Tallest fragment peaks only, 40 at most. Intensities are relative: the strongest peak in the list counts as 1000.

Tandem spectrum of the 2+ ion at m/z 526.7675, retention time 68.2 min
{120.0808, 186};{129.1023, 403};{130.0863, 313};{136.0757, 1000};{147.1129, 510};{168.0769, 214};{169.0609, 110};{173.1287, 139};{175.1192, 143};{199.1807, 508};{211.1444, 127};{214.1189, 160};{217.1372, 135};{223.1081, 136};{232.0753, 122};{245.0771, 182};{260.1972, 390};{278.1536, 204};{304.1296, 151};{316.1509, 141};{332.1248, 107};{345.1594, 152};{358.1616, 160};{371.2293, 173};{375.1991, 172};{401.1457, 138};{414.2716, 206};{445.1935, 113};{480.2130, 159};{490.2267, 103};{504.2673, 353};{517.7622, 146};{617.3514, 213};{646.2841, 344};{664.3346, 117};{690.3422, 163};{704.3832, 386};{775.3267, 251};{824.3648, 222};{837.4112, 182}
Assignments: 129.1023: y1-H2O, 130.0863: y1-NH3, 136.0757: imm. Y, 147.1129: y1, 168.0769: b2-H2O, 169.0609: b2-NH3, 245.0771: DE internal, 260.1972: y2, 316.1509: SLD internal, 332.1248: b3-NH3, 358.1616: LDE internal, 371.2293: y3-H2O, 445.1935: SLDE internal, 504.2673: y4, 517.7622: parent-H2O²⁺, 617.3514: y5, 646.2841: b6-H2O, 704.3832: y6, 775.3267: b7-H2O
First choice: QGYSLDELK 0.99
Monoisotopic mass: 1051.5186 Da
Precursor mass error: +1.8 ppm
Explained intensity: 60%
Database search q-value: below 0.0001
Taxon: Fusobacterium nucleatum
Measured neutral mass: 1051.520 Da

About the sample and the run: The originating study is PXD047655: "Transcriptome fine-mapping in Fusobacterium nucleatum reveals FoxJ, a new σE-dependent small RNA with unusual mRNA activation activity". Origin (species): Fusobacterium nucleatum subsp. nucleatum ATCC 23726. Experimental condition: strain: ATCC 23726; material: cells; genome: NZ_CP028109.1. The protease used was trypsin. The fragmentation method was HCD, and the measurements were made on Orbitrap Fusion.